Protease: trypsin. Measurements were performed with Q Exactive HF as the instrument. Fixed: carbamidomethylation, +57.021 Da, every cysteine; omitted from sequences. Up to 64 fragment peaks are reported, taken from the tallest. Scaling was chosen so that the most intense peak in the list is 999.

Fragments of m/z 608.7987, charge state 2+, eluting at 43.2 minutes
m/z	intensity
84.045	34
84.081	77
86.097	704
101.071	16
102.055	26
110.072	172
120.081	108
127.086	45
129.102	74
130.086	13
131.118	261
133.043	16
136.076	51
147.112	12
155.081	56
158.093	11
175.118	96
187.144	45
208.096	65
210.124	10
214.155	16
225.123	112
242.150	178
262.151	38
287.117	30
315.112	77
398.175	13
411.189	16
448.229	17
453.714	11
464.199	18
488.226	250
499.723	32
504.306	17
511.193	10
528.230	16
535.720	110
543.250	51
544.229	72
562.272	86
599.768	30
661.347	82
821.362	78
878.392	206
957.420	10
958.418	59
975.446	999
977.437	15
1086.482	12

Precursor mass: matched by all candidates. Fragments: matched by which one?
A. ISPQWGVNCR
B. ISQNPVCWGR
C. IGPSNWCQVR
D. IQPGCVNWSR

Answer: D

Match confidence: 0.99
Peak annotations: immonium Q-NH3 (84.045), immonium L/I (86.097), immonium Q (101.071), int. PG-CO (127.086), immonium C(cam) (133.043), int. PG (155.081), y1-NH3 (158.093), y1 (175.118), a2 (214.155), b2-NH3 (225.123), b2 (242.150), y2 (262.151), int. PGC (315.112), y6++ (411.189), y3 (448.229), y8++ (488.226), y9-H2O++ (543.250), y4 (562.272), y5 (661.347), y7 (878.392), y8-NH3 (958.418), y8 (975.446), y9-NH3 (1086.482)